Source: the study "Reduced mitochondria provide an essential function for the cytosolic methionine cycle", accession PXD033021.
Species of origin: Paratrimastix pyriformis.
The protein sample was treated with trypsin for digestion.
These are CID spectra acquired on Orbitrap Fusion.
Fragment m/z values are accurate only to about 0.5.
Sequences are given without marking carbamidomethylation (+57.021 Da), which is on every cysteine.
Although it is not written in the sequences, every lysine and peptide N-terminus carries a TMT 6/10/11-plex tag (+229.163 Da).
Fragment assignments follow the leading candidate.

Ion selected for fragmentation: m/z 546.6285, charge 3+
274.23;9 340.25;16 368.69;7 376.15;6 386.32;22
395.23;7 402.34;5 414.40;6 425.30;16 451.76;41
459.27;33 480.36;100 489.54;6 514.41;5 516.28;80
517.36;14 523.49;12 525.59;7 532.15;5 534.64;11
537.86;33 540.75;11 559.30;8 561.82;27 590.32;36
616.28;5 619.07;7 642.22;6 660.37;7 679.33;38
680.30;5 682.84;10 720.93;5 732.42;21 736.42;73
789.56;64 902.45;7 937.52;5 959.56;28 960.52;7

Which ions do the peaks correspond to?
274.23 (y2), 402.34 (y3), 459.27 (y4), 516.28 (y5), 679.33 (y6), 340.25 (y6++), 736.42 (y7), 368.69 (y7++), 425.30 (y8++), 559.30 (b3), 660.37 (b4), 789.56 (b5), 902.45 (b6), 451.76 (b6++), 959.56 (b7), 480.36 (b7++), 561.82 (b8++), 590.32 (b9++), 682.84 (b11++), 732.42 (b12++), 517.36 (y5 13C), 680.30 (y6 13C)

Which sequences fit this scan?
DTITELGYGGQVR [0.99]

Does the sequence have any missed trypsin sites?
None.